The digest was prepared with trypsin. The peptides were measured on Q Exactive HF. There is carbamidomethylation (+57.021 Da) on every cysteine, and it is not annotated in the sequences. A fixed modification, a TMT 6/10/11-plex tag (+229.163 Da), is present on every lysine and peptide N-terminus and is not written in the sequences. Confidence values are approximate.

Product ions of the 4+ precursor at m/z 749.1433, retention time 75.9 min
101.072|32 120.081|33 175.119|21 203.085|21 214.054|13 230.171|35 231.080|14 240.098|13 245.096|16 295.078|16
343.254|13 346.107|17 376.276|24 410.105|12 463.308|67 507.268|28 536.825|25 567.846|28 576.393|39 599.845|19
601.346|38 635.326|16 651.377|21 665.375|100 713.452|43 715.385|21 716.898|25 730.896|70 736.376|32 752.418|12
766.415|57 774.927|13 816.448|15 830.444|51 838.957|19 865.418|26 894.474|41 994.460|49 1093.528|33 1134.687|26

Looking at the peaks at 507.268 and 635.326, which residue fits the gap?
The residue mass of glutamine (Q) is 128.059, which matches the gap of 128.058.

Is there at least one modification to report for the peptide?
Nope.

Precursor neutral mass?
Result 2992.544 Da; calc: (m/z − 1.00728) × 4.

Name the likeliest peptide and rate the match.
- LQEDKEQMAQQLVEETQGFQR, 0.99

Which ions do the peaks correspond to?
175.119 → y1
507.268 → y4
635.326 → y5
736.376 → y6
865.418 → y7
994.460 → y8
1093.528 → y9
343.254 → b1
715.385 → b4
536.825 → b5 2+
601.346 → b6 2+
665.375 → b7 2+
730.896 → b8 2+
766.415 → b9 2+
830.444 → b10 2+
894.474 → b11 2+
203.085 → MA internal
101.072 → imm(Q)
120.081 → imm(F)
230.171 → tag ion

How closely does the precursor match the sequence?
Theoretical m/z 749.1405; mass error +3.7 ppm.